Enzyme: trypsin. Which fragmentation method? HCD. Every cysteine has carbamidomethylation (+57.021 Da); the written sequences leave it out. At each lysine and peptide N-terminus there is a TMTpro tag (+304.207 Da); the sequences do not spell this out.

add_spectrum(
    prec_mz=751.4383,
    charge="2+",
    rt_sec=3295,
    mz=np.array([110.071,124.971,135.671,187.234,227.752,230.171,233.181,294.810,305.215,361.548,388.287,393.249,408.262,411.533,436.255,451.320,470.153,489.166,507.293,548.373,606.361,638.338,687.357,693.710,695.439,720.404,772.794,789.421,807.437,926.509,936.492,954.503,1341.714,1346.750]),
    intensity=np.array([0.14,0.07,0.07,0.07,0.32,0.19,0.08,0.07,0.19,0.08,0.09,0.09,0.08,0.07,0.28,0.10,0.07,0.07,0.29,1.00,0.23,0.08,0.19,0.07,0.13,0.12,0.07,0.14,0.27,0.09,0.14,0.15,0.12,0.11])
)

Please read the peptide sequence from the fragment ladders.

The neutral mass calculated from the precursor m/z 751.4383 and charge 2+ is 1500.862 Da.

Beginning at water plus a proton (19.018), read the y ions from the C-terminus:
y1 451.320: +432.302 = K(+304.21)
y2 548.373: +97.053 = P
y3 695.439: +147.066 = F
MH+ - last y ion: 806.43 = an open gap

b ions in order from the N-terminus, measured from a proton (1.007):
b1 436.255: +435.248 = M with the terminal +304.21
b2 507.293: +71.038 = A
b3 606.361: +99.068 = V
b4 720.404: +114.043 = N
b5 807.437: +87.033 = S
b6 954.503: +147.066 = F
Taking water and the last b ion from MH+ leaves 529.36 = a mass that would fit K(+304.21) + P

Match: MAVNSFPK, calculated mass 1500.862 Da.

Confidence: secure, 99%
Fragment annotation:
- 451.320: y1
- 548.373: y2
- 695.439: y3
- 436.255: b1
- 507.293: b2
- 606.361: b3
- 720.404: b4
- 807.437: b5
- 954.503: b6
- 789.421: b5-H2O
- 936.492: b6-H2O
- 408.262: a1
- 926.509: a6
- 305.215: cleaved tag